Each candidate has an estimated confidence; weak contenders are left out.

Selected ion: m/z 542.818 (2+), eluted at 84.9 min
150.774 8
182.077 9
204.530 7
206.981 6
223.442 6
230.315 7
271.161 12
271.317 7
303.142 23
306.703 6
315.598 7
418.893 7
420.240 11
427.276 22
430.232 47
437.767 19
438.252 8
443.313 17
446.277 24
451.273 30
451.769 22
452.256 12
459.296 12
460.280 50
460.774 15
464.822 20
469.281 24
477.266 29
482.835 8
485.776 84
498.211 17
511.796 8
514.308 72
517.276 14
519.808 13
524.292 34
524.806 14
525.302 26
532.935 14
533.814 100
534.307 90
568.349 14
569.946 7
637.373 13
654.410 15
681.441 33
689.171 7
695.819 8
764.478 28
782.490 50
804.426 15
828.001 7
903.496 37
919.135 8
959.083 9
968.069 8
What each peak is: 303.142 [y2], 451.273 [b4-H2O], 451.769 [b8-NH3 2+], 452.256 [b4-NH3], 460.280 [b8 2+], 469.281 [b4], 517.276 [y4], 533.814 [prec-H2O 2+], 534.307 [prec-NH3 2+], 568.349 [b5], 681.441 [b6], 764.478 [b7-H2O], 782.490 [b7]
Interpretation: QRALVITHF
Estimated probability: 0.98
Formula: C50H81N15O12
Share of listed intensity explained: 40%
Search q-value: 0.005
Taxon: Homo sapiens

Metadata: The biological source of the sample is Homo sapiens. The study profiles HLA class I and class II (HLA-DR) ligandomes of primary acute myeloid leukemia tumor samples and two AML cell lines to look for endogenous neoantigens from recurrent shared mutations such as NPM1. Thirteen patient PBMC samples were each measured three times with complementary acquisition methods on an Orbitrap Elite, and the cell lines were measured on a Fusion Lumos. Recorded for this sample: material: peripheral blood mononuclear cells; clinical group: acute myeloid leukemia; extract: HLA-bound peptides (immunoprecipitation). Was there a digestion step? No, the peptides were measured without protease treatment. Ion dissociation was performed by CID.